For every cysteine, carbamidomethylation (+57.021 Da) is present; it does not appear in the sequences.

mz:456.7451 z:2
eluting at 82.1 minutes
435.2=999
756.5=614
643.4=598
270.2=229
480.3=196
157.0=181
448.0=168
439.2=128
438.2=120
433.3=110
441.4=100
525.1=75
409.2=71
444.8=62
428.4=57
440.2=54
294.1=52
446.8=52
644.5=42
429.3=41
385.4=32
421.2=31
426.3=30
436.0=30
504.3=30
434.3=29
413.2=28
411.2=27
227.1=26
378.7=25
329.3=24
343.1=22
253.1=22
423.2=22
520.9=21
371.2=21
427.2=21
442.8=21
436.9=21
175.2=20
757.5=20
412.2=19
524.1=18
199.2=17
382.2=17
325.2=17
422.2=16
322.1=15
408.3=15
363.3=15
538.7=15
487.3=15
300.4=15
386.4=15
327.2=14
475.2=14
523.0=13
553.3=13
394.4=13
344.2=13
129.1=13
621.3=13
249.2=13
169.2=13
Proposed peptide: (carb)-ILYADFK (prob. 85%) or none of these (prob. 15%)
Mods: carbamylation on the N-terminus
Molecular formula: C44H65N9O12
Calculated mass: 911.4753 Da
Intensity explained: 49%
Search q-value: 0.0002
Order taken from the database: F6-K7
Fragment ions:
435.2=999 = ?
756.5=614 = y6
643.4=598 = y5
270.2=229 = b2
480.3=196 = y4
157.0=181 = b1
448.0=168 = p-H2O(2+)
439.2=128 = ?
438.2=120 = ?
433.3=110 = b3
441.4=100 = ?
525.1=75 = ?
409.2=71 = y3
444.8=62 = ?
428.4=57 = ?
440.2=54 = ?
294.1=52 = y2
446.8=52 = ?
644.5=42 = y5 isotope
429.3=41 = ?
385.4=32 = ?
421.2=31 = ?
426.3=30 = ?
436.0=30 = ?
504.3=30 = b4
434.3=29 = b3 isotope
413.2=28 = ?
411.2=27 = ?
227.1=26 = ?
378.7=25 = y6(2+)
329.3=24 = ?
343.1=22 = ?
253.1=22 = ?
423.2=22 = ?
520.9=21 = ?
371.2=21 = ?
427.2=21 = ?
442.8=21 = ?
436.9=21 = ?
175.2=20 = ?
757.5=20 = y6 isotope
412.2=19 = ?
524.1=18 = ?
199.2=17 = ?
382.2=17 = ?
325.2=17 = ?
422.2=16 = ?
322.1=15 = ?
408.3=15 = ?
363.3=15 = ?
538.7=15 = ?
487.3=15 = ?
300.4=15 = ?
386.4=15 = ?
327.2=14 = ?
475.2=14 = ?
523.0=13 = ?
553.3=13 = ?
394.4=13 = ?
344.2=13 = ?
129.1=13 = ?
621.3=13 = ?
249.2=13 = ?
169.2=13 = ?

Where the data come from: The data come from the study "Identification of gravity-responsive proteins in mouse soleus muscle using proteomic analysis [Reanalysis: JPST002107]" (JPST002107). Sample from Mus musculus. Experimental condition: strain: C57BL/6J; material: soleus muscle; treatment: hindlimb unloading. The protease here was trypsin. What were the spectra measured on? LTQ Orbitrap Elite. Fragment masses are of low resolution, good to about 0.5 m/z.